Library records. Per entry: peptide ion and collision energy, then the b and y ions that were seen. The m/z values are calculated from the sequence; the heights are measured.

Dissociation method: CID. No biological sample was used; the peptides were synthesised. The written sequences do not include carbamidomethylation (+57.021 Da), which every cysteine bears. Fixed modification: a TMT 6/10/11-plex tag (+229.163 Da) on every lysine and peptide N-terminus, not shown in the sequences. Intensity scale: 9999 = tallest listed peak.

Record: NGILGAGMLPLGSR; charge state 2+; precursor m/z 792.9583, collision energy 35
x:319.172, intensity:200, ann:y3 | x:344.213, intensity:2500, ann:b1 | x:401.235, intensity:4399, ann:b2 | x:415.731, intensity:300, ann:y8^2 | x:432.257, intensity:200, ann:y4 | x:451.250, intensity:100, ann:y9^2 | x:514.319, intensity:7597, ann:b3 | x:529.309, intensity:4099, ann:y5 | x:536.303, intensity:200, ann:y11^2 | x:592.845, intensity:300, ann:y12^2 |
x:621.355, intensity:300, ann:y13^2 | x:627.403, intensity:4799, ann:b4 | x:642.393, intensity:1500, ann:y6 | x:684.424, intensity:3100, ann:b5 | x:755.461, intensity:3701, ann:b6 | x:773.434, intensity:1500, ann:y7 | x:812.483, intensity:2500, ann:b7 | x:830.455, intensity:4299, ann:y8 | x:901.492, intensity:2199, ann:y9 | x:943.523, intensity:5600, ann:b8 |
x:958.514, intensity:9999, ann:y10 | x:1056.607, intensity:7299, ann:b9 | x:1071.598, intensity:9599, ann:y11 | x:1153.660, intensity:200, ann:b10 | x:1184.682, intensity:1300, ann:y12 | x:1241.703, intensity:3300, ann:y13 | x:1266.744, intensity:700, ann:b11 | x:1323.766, intensity:300, ann:b12 | x:1410.798, intensity:1100, ann:b13

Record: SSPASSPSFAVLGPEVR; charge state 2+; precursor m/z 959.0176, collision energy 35
x:274.187, intensity:700, ann:y2 | x:317.202, intensity:1400, ann:b1 | x:403.230, intensity:300, ann:y3 | x:404.234, intensity:3300, ann:b2 | x:500.283, intensity:700, ann:y4 | x:501.287, intensity:200, ann:b3 | x:557.304, intensity:2700, ann:y5 | x:572.324, intensity:1999, ann:b4 | x:629.843, intensity:300, ann:y12^2 | x:659.356, intensity:2800, ann:b5 |
x:670.388, intensity:2800, ann:y6 | x:746.388, intensity:4299, ann:b6 | x:757.404, intensity:200, ann:y15^2 | x:769.457, intensity:1600, ann:y7 | x:800.920, intensity:100, ann:y16^2 | x:840.494, intensity:1700, ann:y8 | x:843.441, intensity:100, ann:b7 | x:930.473, intensity:800, ann:b8 | x:987.562, intensity:800, ann:y9 | x:1074.594, intensity:800, ann:y10 |
x:1077.541, intensity:1400, ann:b9 | x:1148.578, intensity:2700, ann:b10 | x:1171.647, intensity:9999, ann:y11 | x:1247.647, intensity:3701, ann:b11 | x:1258.679, intensity:3401, ann:y12 | x:1345.711, intensity:2600, ann:y13 | x:1360.731, intensity:3601, ann:b12 | x:1416.748, intensity:900, ann:y14 | x:1417.752, intensity:1899, ann:b13 | x:1513.801, intensity:8197, ann:y15 |
x:1514.805, intensity:4799, ann:b14 | x:1600.833, intensity:2099, ann:y16 | x:1643.848, intensity:1800, ann:b15 | x:1742.916, intensity:700, ann:b16

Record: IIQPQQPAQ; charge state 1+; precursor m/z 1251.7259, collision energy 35
x:443.225, intensity:100, ann:y4 | x:456.338, intensity:800, ann:b2 | x:584.397, intensity:4699, ann:b3 | x:668.336, intensity:2199, ann:y6 | x:681.450, intensity:100, ann:b4 | x:796.395, intensity:400, ann:y7 | x:809.508, intensity:1800, ann:b5 | x:909.479, intensity:1700, ann:y8 | x:937.567, intensity:9999, ann:b6 | x:1034.620, intensity:300, ann:b7 |
x:1105.657, intensity:3501, ann:b8

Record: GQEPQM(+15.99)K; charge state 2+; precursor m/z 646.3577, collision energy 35
x:287.192, intensity:500, ann:b1 | x:374.715, intensity:300, ann:y4^2 | x:376.276, intensity:1400, ann:y1 | x:415.250, intensity:1500, ann:b2 | x:503.265, intensity:400, ann:y6^2 | x:523.311, intensity:800, ann:y2 | x:544.293, intensity:9999, ann:b3 | x:748.422, intensity:7402, ann:y4 | x:769.404, intensity:1100, ann:b5 | x:877.465, intensity:1300, ann:y5 |
x:916.440, intensity:500, ann:b6 | x:1005.524, intensity:300, ann:y6

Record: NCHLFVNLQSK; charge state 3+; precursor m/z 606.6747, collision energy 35
x:321.155, intensity:900, ann:b3^2 | x:344.213, intensity:200, ann:b1 | x:352.729, intensity:200, ann:y4^2 | x:376.276, intensity:1800, ann:y1 | x:377.697, intensity:2900, ann:b4^2 | x:409.750, intensity:100, ann:y5^2 | x:451.231, intensity:3401, ann:b5^2 | x:459.285, intensity:200, ann:y6^2 | x:463.308, intensity:5698, ann:y2 | x:500.765, intensity:4599, ann:b6^2 |
x:504.244, intensity:300, ann:b2 | x:532.819, intensity:200, ann:y7^2 | x:557.787, intensity:9999, ann:b7^2 | x:589.361, intensity:500, ann:y8^2 | x:591.366, intensity:5000, ann:y3 | x:614.329, intensity:3200, ann:b8^2 | x:641.303, intensity:1500, ann:b3 | x:678.358, intensity:5698, ann:b9^2 | x:704.450, intensity:2199, ann:y4 | x:721.874, intensity:1700, ann:b10^2 |
x:737.906, intensity:200, ann:y10^2 | x:754.387, intensity:1100, ann:b4 | x:818.493, intensity:2400, ann:y5 | x:901.455, intensity:800, ann:b5 | x:917.562, intensity:800, ann:y6 | x:1000.524, intensity:500, ann:b6 | x:1064.630, intensity:400, ann:y7 | x:1114.567, intensity:200, ann:b7 | x:1227.651, intensity:100, ann:b8

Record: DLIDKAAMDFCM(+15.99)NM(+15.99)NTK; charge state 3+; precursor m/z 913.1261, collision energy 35
x:345.197, intensity:454, ann:b1 | x:376.276, intensity:909, ann:y1 | x:522.329, intensity:454, ann:b5^2 | x:557.847, intensity:909, ann:b6^2 | x:571.365, intensity:454, ann:b3 | x:591.366, intensity:454, ann:y3 | x:593.366, intensity:1363, ann:b7^2 | x:658.886, intensity:909, ann:b8^2 | x:686.392, intensity:3181, ann:b4 | x:716.400, intensity:9999, ann:b9^2 |
x:789.934, intensity:909, ann:b10^2 | x:852.445, intensity:454, ann:y5 | x:1000.488, intensity:454, ann:b13^2 | x:1026.493, intensity:2273, ann:y13^2 | x:1181.551, intensity:454, ann:b16^2 | x:1197.090, intensity:909, ann:y16^2 | x:1306.579, intensity:909, ann:y8

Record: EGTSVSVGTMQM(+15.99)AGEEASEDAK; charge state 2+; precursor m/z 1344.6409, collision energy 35
x:376.276, intensity:1071, ann:y1 | x:416.234, intensity:1071, ann:b2 | x:447.313, intensity:9999, ann:y2 | x:517.282, intensity:357, ann:b3 | x:562.340, intensity:3571, ann:y3 | x:604.314, intensity:3928, ann:b4 | x:691.382, intensity:1786, ann:y4 | x:703.382, intensity:5712, ann:b5 | x:755.848, intensity:1786, ann:y12^2 | x:778.414, intensity:2500, ann:y5 |
x:790.414, intensity:7856, ann:b6 | x:821.369, intensity:714, ann:y13^2 | x:849.452, intensity:6430, ann:y6 | x:871.892, intensity:7499, ann:y14^2 | x:889.483, intensity:5356, ann:b7 | x:900.403, intensity:3215, ann:y15^2 | x:946.504, intensity:5000, ann:b8 | x:949.937, intensity:2142, ann:y16^2 | x:978.494, intensity:6069, ann:y7 | x:993.453, intensity:2500, ann:y17^2 |
x:1042.988, intensity:3571, ann:y18^2 | x:1047.552, intensity:2856, ann:b9 | x:1086.504, intensity:1071, ann:y19^2 | x:1107.537, intensity:3215, ann:y8 | x:1137.027, intensity:1071, ann:y20^2 | x:1164.558, intensity:7143, ann:y9 | x:1165.538, intensity:5356, ann:y21^2 | x:1178.592, intensity:6786, ann:b10 | x:1235.595, intensity:7499, ann:y10 | x:1306.651, intensity:8212, ann:b11 |
x:1382.631, intensity:1786, ann:y11 | x:1453.686, intensity:2142, ann:b12 | x:1510.689, intensity:1786, ann:y12 | x:1524.724, intensity:2500, ann:b13 | x:1581.745, intensity:1428, ann:b14 | x:1641.730, intensity:2142, ann:y13 | x:1710.788, intensity:2142, ann:b15 | x:1742.777, intensity:714, ann:y14 | x:1799.799, intensity:6430, ann:y15 | x:1839.830, intensity:3215, ann:b16 |
x:1898.867, intensity:1428, ann:y16 | x:1910.867, intensity:1071, ann:b17 | x:1985.899, intensity:5000, ann:y17 | x:1997.899, intensity:714, ann:b18

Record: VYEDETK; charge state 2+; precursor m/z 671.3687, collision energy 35
x:329.239, intensity:2900, ann:b1 | x:376.276, intensity:2199, ann:y1 | x:425.721, intensity:200, ann:y5^2 | x:477.323, intensity:3798, ann:y2 | x:492.302, intensity:2199, ann:b2 | x:507.253, intensity:300, ann:y6^2 | x:606.366, intensity:9101, ann:y3 | x:621.345, intensity:3300, ann:b3 | x:721.393, intensity:3501, ann:y4 | x:736.371, intensity:9999, ann:b4 |
x:850.436, intensity:2099, ann:y5 | x:865.414, intensity:2600, ann:b5 | x:966.462, intensity:1100, ann:b6 | x:1013.499, intensity:7499, ann:y6

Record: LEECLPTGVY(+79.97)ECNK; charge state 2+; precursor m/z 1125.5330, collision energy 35
x:343.254, intensity:400, ann:b1 | x:376.276, intensity:2400, ann:y1 | x:472.297, intensity:1800, ann:b2 | x:490.319, intensity:500, ann:y2 | x:601.339, intensity:2300, ann:b3 | x:650.349, intensity:1700, ann:y3 | x:688.810, intensity:300, ann:y9^2 | x:745.352, intensity:300, ann:y10^2 | x:761.370, intensity:6201, ann:b4 | x:779.392, intensity:1200, ann:y4 |
x:825.367, intensity:100, ann:y11^2 | x:874.454, intensity:9999, ann:b5 | x:889.888, intensity:500, ann:y12^2 | x:971.507, intensity:600, ann:b6 | x:1022.422, intensity:2400, ann:y5 | x:1072.555, intensity:2900, ann:b7 | x:1129.576, intensity:1500, ann:b8 | x:1178.511, intensity:3601, ann:y7 | x:1228.645, intensity:1800, ann:b9 | x:1279.559, intensity:1899, ann:y8 |
x:1376.612, intensity:9999, ann:y9 | x:1471.674, intensity:700, ann:b10 | x:1489.696, intensity:1300, ann:y10 | x:1600.717, intensity:600, ann:b11 | x:1649.727, intensity:300, ann:y11 | x:1760.747, intensity:1300, ann:b12 | x:1778.769, intensity:2199, ann:y12 | x:1874.790, intensity:600, ann:b13 | x:1907.812, intensity:200, ann:y13

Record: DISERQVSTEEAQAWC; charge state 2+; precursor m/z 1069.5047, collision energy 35
x:345.197, intensity:500, ann:b1 | x:365.128, intensity:300, ann:y2 | x:458.281, intensity:200, ann:b2 | x:545.313, intensity:100, ann:b3 | x:674.356, intensity:700, ann:b4 | x:687.857, intensity:900, ann:b10^2 | x:752.378, intensity:1899, ann:b11^2 | x:787.897, intensity:1300, ann:b12^2 | x:830.457, intensity:500, ann:b5 | x:851.926, intensity:8700, ann:b13^2 |
x:887.444, intensity:9999, ann:b14^2 | x:958.516, intensity:1700, ann:b6 | x:980.484, intensity:5497, ann:b15^2 | x:994.393, intensity:100, ann:y8 | x:1057.584, intensity:700, ann:b7 | x:1144.616, intensity:300, ann:b8 | x:1245.664, intensity:400, ann:b9 | x:1374.706, intensity:800, ann:b10 | x:1464.654, intensity:400, ann:y12 | x:1503.749, intensity:900, ann:b11 |
x:1574.786, intensity:800, ann:b12 | x:1593.696, intensity:100, ann:y13 | x:1680.728, intensity:400, ann:y14 | x:1702.844, intensity:600, ann:b13 | x:1773.882, intensity:800, ann:b14 | x:1793.812, intensity:600, ann:y15